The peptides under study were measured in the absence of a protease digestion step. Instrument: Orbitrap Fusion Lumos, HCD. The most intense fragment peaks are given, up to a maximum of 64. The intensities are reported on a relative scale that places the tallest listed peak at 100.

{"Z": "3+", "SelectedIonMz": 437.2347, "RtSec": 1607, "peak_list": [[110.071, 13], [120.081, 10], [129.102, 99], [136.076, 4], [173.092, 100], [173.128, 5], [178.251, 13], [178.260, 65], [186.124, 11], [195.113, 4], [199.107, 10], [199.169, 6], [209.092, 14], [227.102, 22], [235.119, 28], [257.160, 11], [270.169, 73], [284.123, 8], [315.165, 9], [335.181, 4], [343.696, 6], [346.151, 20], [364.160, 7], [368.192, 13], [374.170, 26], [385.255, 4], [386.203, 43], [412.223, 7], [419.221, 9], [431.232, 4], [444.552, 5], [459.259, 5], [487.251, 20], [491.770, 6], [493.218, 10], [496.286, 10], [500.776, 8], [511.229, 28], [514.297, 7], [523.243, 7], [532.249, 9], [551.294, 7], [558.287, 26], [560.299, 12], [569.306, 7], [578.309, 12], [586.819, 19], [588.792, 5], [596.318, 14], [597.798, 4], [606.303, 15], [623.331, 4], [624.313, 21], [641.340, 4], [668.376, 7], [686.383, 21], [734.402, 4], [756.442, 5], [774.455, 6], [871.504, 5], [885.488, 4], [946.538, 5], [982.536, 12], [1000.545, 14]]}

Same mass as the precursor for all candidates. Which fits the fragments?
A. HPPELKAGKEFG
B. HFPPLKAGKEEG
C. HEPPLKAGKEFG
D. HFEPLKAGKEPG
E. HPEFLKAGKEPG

Selected: E, HPEFLKAGKEPG.

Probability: 0.99
Explained peaks: y2 = 173.092, internal-AGKE = 386.203, b4 = 511.229, b2 = 235.119, y6 = 558.287, internal-PEF = 374.170, internal-PE = 227.102, y7 = 686.383, b5 = 624.313, b3-18 = 346.151, y5 = 487.251, y11^2 = 586.819, b5-18 = 606.303, internal-PE-18 = 209.092, a5 = 596.318, imm(H) = 110.071, b6-17^2 = 368.192, b10-18^2 = 560.299, y11-17^2 = 578.309, internal-GK = 186.124, internal-KAG = 257.160, b4-18 = 493.218, imm(F) = 120.081, internal-PE-28 = 199.107, internal-GKE = 315.165, y3-18 = 284.123, b10^2 = 569.306, b3 = 364.160, y7-18 = 668.376, b7^2 = 412.223, y7^2 = 343.696, y9 = 946.538, y7-17^2 = 335.181, internal-KAGK = 385.255, p-18^3 = 431.232, b6-18 = 734.402